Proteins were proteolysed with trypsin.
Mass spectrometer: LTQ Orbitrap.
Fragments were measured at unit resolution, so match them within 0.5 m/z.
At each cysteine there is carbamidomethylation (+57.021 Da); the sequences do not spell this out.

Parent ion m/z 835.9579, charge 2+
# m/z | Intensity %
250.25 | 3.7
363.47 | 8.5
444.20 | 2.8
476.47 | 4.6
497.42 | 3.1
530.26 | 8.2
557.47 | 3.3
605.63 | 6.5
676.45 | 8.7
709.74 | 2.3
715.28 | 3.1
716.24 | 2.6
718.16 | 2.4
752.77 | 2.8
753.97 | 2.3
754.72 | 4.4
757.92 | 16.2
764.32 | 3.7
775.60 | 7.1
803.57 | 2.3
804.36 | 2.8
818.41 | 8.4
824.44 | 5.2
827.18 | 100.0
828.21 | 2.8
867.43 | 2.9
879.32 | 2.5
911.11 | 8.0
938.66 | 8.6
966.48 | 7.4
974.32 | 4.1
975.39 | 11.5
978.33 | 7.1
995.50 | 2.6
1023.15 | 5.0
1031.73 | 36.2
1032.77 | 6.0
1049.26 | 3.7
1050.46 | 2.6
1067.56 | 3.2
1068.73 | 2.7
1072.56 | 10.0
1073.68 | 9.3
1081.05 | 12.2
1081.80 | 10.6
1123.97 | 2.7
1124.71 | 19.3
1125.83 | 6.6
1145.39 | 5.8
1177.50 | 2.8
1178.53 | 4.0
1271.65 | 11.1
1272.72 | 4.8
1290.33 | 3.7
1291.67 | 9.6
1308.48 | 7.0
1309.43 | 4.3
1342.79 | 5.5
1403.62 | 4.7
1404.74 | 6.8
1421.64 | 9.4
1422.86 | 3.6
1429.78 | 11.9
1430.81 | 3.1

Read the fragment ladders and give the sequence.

Precursor: m/z 835.9579; charge: 2+; neutral mass: 1669.901 Da.

y series, reading in from the C-terminus, initial value water plus a proton (19.018):
y2 250.25: +231.23 = perhaps A + C(+57.02) (order unknown)
y3 363.47: +113.22 = L/I
y4 476.47: +113.00 = L/I
y6 676.45: +199.98 = perhaps A + E, or L/I + S, or T + V (order unknown)
y7 775.60: +99.15 = V
y8 938.66: +163.06 = Y
y9 1067.56: +128.90 = E
y10 1124.71: +57.15 = G
y11 1271.65: +146.94 = F
y12 1342.79: +71.14 = A
y13 1429.78: +86.99 = S
Last y ion to whole peptide (MH+): 241.13 = perhaps K/Q + L/I (order unknown)

Take a proton (1.007) as the start and read the b series from the N-terminus:
b ion 995.50: +994.49 = a gap, not read here
b ion 1308.48: +312.98 = a gap, not read here
b ion 1421.64: +113.16 = L/I
From the last b ion up to MH+ less water: 231.26 = perhaps A + C(+57.02) (order unknown)

The steps fix <241.13>SAFGEYV<199.98>LL<231.23>, where a mass stands for residues that they leave open. Read L as L or I.

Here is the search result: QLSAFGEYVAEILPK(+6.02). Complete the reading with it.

QL accounts for the 241.13 gap (calc. 241.143).
AE accounts for the 199.98 gap (calc. 200.080).
PK(+6.02) accounts for the 231.23 gap (calc. 231.168).
Peptide mass: 1669.902 Da (calculated).

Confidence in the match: 0.99
Peaks accounted for: p-H2O^2+ 827.18, y10 1124.71, y13 1429.78, y11 1271.65, b12-NH3 1291.67, b13 1421.64, y6 676.45, y8 938.66, y3 363.47, b5-NH3 530.26, y7 775.60, b9-NH3 978.33, b12 1308.48, b13-NH3 1404.74, y10 M+1 1125.83, y12 1342.79, y11 M+1 1272.72, b13-H2O 1403.62, y4 476.47, b12 M+1 1309.43, b11-NH3 1178.53, y2 250.25, y9 1067.56, y13 M+1 1430.81, b11-H2O 1177.50, y9 M+1 1068.73, b9 995.50, b8-NH3 879.32